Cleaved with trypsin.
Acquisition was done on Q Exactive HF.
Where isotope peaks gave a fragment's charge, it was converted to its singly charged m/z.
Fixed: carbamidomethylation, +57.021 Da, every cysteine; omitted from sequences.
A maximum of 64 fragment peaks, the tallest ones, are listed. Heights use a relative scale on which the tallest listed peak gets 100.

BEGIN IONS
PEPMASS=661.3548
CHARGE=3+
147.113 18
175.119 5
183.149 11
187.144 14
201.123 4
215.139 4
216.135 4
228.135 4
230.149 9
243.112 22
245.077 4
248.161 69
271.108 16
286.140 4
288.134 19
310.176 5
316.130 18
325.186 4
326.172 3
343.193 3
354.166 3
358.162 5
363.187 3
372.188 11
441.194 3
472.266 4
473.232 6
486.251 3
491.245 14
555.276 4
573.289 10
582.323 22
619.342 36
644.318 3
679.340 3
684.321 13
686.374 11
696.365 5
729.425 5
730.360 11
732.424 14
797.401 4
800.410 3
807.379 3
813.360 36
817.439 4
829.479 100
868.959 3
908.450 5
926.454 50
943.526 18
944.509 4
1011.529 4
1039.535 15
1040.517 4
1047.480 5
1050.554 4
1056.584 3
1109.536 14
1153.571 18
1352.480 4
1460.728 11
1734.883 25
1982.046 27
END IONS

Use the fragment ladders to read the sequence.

The precursor ion at m/z 661.3548 carries charge 3+, so its neutral mass is 1981.043 Da.

For the y series, read from the C-terminus and start from water plus a proton (19.018):
y1 147.113: +128.095 = K
y2 248.161: +101.048 = T
y3 363.187: +115.026 = D
y4 491.245: +128.058 = Q
y5 619.342: +128.097 = K
y6 732.424: +113.082 = L/I
y7 829.479: +97.055 = P
y8 943.526: +114.047 = N
Delta mass, final y ion to intact peptide (MH+): 1038.52 = an unresolved gap

b ladder (N-terminus first), start = proton (1.007):
b? 354.166: +353.159 = an unresolved gap
b? 441.194: +87.028 = S
b? 684.321: +243.127 = a gap (could be D + K, or R + S, in either order)
b? 813.360: +129.039 = E
b? 926.454: +113.094 = L/I
b? 1039.535: +113.081 = L/I
b? 1153.571: +114.036 = N
b? 1734.883: +581.312 = an unresolved gap
Subtract the last b ion from the whole peptide (MH+, less water): 229.16 = a gap (could be K + T, in either order)

These singly charged ions give only part of the sequence: (353.159 Da)S(243.127 Da)ELLNPLKQDTK. Each L may be isoleucine.

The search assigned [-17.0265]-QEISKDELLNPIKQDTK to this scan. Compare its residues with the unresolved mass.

[-17.0265]-QEI accounts for the 353.159 gap (calc. 353.159).
KD accounts for the 243.127 gap (calc. 243.122).
Total: 1981.037 Da calculated, 1981.043 Da from the precursor.

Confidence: 0.99
Explained peaks: 147.11 y1; 201.12 internal IS; 216.14 internal SK; 228.14 internal LN; 230.15 y2-H2O; 245.08 internal DE; 248.16 y2; 310.18 y5++; 325.19 internal LNP; 326.17 a3; 354.17 b3; 358.16 internal DEL; 363.19 y3; 372.19 internal KQD; 441.19 b4; 472.27 y8++; 473.23 y4-H2O; 491.25 y4; 582.32 internal PIKQD; 619.34 y5; 684.32 b6; 732.42 y6; 813.36 b7; 829.48 y7; 908.45 b8-H2O; 926.45 b8; 943.53 y8; 1011.53 a9; 1039.54 b9; 1153.57 b10; 1734.88 b15; 1982.05 precursor